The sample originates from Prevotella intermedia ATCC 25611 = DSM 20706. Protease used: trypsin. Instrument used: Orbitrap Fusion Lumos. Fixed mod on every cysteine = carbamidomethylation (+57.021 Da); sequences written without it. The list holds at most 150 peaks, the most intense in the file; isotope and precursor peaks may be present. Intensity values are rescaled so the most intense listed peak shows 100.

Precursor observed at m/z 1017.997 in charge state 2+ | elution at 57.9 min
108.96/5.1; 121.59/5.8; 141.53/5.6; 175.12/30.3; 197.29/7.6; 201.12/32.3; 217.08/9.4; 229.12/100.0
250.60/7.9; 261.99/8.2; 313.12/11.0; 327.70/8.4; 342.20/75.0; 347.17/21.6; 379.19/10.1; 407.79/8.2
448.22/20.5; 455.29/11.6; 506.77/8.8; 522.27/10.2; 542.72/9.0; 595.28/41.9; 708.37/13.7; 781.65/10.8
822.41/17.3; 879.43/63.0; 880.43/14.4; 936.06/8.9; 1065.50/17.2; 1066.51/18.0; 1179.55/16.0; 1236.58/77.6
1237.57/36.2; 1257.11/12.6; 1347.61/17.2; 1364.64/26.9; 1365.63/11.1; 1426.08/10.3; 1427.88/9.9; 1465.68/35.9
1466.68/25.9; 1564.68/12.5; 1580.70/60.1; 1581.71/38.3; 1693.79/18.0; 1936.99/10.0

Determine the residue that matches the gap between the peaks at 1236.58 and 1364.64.
The spacing of 128.06 matches glutamine (Q), whose residue mass is 128.06.

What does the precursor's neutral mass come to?
2033.979 Da [(m/z − 1.00728) × 2].

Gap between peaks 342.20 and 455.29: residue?
The distance between the peaks is 113.09, which fits the residue mass of leucine or isoleucine (L/I), 113.08.

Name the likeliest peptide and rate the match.
DLLIDTQGNWGNIFTGDR - 0.99

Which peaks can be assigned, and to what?
229.12 → b2
1236.58 → y11
342.20 → b3
879.43 → y8
1580.70 → y14
595.28 → y5
1581.71 → y14 13C
1237.57 → y11 13C
1465.68 → y13
201.12 → a2
175.12 → y1
1364.64 → y12
1466.68 → y13 13C
347.17 → y3
448.22 → y4
1066.51 → y9 13C
1693.79 → y15
822.41 → y7
1347.61 → y12-17
1065.50 → y9
1179.55 → y10
880.43 → y8 13C
708.37 → y6
455.29 → b4
1365.63 → y12 13C
217.08 → int(DT)